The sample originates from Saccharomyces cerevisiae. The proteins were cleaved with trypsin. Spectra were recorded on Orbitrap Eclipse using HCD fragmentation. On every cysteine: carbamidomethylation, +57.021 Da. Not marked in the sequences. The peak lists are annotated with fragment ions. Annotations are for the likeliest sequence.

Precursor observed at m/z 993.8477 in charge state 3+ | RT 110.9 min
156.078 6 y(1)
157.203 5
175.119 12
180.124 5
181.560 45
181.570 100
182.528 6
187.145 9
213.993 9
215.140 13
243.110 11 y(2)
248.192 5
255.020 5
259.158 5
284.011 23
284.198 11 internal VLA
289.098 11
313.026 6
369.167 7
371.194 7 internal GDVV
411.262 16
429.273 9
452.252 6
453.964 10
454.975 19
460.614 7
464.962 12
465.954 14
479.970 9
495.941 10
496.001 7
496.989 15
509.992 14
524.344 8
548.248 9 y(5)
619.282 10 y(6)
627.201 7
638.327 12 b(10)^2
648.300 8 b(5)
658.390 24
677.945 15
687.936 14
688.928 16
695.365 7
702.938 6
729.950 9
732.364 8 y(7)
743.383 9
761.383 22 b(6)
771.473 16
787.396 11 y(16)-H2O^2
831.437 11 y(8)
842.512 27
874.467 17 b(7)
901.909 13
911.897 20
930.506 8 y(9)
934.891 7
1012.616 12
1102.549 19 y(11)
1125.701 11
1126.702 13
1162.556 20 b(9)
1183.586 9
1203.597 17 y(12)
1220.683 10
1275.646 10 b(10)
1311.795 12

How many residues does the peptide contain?
Its length is 27 residues.

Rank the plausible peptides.
FTNK(+42.01)DIICQIISSTITGDVVLAAAYSH, 95%

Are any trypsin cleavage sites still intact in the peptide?
No site was missed.